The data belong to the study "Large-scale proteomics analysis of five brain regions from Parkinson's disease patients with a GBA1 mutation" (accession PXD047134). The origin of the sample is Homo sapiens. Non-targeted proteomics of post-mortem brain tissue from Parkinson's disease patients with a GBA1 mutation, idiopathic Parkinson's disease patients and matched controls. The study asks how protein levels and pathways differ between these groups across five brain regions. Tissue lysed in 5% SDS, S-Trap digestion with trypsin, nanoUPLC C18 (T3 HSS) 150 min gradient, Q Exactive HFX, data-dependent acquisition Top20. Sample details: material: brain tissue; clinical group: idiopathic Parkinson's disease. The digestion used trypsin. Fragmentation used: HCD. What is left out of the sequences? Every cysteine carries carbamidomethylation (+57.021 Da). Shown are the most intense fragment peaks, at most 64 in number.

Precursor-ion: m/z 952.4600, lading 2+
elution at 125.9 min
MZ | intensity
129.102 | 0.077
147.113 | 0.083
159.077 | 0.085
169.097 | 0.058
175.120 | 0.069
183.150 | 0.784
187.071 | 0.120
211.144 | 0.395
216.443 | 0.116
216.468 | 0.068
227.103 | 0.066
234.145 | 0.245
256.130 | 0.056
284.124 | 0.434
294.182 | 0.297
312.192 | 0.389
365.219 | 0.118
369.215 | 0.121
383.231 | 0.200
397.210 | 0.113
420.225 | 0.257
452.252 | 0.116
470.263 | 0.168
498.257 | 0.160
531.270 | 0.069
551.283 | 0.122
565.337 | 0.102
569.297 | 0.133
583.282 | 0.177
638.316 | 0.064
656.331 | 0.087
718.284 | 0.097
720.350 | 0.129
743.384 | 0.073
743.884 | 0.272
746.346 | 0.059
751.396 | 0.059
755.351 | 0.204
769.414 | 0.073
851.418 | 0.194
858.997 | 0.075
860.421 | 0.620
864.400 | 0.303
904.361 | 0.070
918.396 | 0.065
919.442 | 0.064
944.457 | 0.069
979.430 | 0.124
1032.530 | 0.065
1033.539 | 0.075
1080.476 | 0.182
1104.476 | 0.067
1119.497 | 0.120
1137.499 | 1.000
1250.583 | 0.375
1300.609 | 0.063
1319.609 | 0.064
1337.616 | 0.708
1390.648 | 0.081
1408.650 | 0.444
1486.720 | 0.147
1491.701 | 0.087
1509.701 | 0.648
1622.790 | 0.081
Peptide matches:
1. MATDPENIIKEMPVCR	0.90
PTMs: only the fixed ones; Elemental formula: C79H134N22O26S3; Calculated monoisotopic mass: 1902.9002 Da; Share of listed intensity explained: 5%; Bond coverage: 6 of 15; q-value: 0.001; From protein: Synaptophysin (SYP, P08247); Residues whose order the peaks leave open: M1-A2, T3-D4, P5-I8, K10-M12, P13-C15
Fragment matches: 175.120 y1; 531.270 y4; 743.384 y12²⁺; 851.418 y14²⁺; 919.442 y7; 1032.530 y8; 1033.539 y8 isotope